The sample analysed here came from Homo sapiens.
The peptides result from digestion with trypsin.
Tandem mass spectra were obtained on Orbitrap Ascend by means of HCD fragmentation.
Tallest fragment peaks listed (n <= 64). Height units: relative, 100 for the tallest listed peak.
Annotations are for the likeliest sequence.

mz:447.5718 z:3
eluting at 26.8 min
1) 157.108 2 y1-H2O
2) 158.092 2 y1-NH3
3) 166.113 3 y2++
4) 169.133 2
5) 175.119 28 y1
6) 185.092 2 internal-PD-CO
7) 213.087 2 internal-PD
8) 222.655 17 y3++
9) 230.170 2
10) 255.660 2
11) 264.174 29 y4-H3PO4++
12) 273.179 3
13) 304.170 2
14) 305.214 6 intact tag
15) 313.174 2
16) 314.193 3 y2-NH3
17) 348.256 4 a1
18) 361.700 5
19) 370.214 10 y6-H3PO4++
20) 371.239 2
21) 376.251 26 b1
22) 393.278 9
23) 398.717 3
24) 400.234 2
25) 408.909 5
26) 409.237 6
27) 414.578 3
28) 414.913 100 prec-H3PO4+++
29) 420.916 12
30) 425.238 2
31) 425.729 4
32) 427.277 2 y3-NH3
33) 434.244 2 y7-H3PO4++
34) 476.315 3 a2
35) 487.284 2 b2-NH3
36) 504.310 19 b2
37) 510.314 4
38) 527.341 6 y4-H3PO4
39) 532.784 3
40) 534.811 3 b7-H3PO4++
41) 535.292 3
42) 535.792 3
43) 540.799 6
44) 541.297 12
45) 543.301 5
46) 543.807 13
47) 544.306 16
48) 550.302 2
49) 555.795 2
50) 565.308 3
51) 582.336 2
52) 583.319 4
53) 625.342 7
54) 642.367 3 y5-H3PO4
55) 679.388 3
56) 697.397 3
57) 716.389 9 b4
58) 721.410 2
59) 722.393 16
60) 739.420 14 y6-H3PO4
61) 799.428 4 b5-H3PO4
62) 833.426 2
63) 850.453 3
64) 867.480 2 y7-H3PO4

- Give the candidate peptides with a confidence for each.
  (tmtpro)-AQPDT(ph)LRR
ID confidence: near certain, 99%
Other candidates: none in contention

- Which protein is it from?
  Rho-related GTP-binding protein RhoG (RHOG, P84095), residues 121 to 128.

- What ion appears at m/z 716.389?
  The signal at m/z 716.389 is annotated b4: the first 4 residues (AQPD), charge 1+.